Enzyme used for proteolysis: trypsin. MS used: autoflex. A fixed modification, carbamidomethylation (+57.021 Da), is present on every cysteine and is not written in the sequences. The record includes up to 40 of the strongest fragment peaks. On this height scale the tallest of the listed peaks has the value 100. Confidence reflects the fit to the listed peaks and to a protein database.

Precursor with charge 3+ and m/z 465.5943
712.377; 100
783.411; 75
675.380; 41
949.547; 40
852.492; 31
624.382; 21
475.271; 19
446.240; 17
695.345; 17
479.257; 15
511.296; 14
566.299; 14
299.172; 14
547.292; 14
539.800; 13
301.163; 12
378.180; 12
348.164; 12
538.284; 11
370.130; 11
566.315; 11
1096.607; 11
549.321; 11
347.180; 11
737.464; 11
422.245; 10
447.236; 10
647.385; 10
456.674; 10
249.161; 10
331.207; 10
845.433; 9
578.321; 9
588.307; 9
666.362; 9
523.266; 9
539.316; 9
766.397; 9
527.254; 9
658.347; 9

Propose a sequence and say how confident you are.
LANFPDIIHVQK
ID confidence: 99%
Not ruled out: none

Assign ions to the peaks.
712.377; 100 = unknown
783.411; 75 = unknown
675.380; 41 = internal-PDIIHV
949.547; 40 = y(8)
852.492; 31 = y(7)
624.382; 21 = y(5)
475.271; 19 = y(8)^2
446.240; 17 = b(4)
695.345; 17 = unknown
479.257; 15 = internal-DIIH
511.296; 14 = y(4)
566.299; 14 = unknown
299.172; 14 = b(3)
547.292; 14 = unknown
539.800; 13 = y(9)-H2O^2
301.163; 12 = unknown
378.180; 12 = unknown
348.164; 12 = unknown
538.284; 11 = unknown
370.130; 11 = unknown
566.315; 11 = unknown
1096.607; 11 = y(9)
549.321; 11 = unknown
347.180; 11 = unknown
737.464; 11 = y(6)
422.245; 10 = unknown
447.236; 10 = unknown
647.385; 10 = unknown
456.674; 10 = unknown
249.161; 10 = unknown
331.207; 10 = unknown
845.433; 9 = unknown
578.321; 9 = unknown
588.307; 9 = unknown
666.362; 9 = unknown
523.266; 9 = unknown
539.316; 9 = unknown
766.397; 9 = unknown
527.254; 9 = unknown
658.347; 9 = unknown

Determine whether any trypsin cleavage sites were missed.
No missed sites.

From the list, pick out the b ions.
b3 and b4.